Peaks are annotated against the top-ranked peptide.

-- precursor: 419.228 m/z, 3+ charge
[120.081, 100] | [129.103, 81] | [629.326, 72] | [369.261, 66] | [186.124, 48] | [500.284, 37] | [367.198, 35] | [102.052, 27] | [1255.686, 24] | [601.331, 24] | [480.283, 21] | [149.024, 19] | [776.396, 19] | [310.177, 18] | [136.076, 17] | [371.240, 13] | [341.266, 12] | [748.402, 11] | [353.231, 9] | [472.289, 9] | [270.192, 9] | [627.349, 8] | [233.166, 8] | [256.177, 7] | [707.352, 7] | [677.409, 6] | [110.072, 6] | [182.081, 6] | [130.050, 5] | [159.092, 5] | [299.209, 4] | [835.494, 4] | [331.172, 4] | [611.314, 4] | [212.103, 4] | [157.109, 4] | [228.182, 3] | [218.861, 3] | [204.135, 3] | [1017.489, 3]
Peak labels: 120.081 is immonium F | 629.326 is b5 | 186.124 is b3^2 | 500.284 is b4 | 367.198 is y3 | 601.331 is a5 | 480.283 is y4 | 776.396 is b6 | 310.177 is y2 | 136.076 is immonium Y | 371.240 is b3 | 748.402 is a6 | 353.231 is b3-H2O | 472.289 is a4 | 270.192 is b2 | 627.349 is y5 | 182.081 is y1 | 299.209 is internal LGK | 611.314 is b5-H2O
Likeliest peptide: RITEEFLGKY
Probability correct: 0.99
Elemental formula: C58H90N14O17; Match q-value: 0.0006; Taxon: Homo sapiens

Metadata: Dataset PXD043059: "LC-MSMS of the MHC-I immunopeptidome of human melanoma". Source organism: Homo sapiens. Experimental condition: extract: MHC class I immunoprecipitated peptides. The workflow contained no protease digestion step. For these measurements the instrument was orbitrap.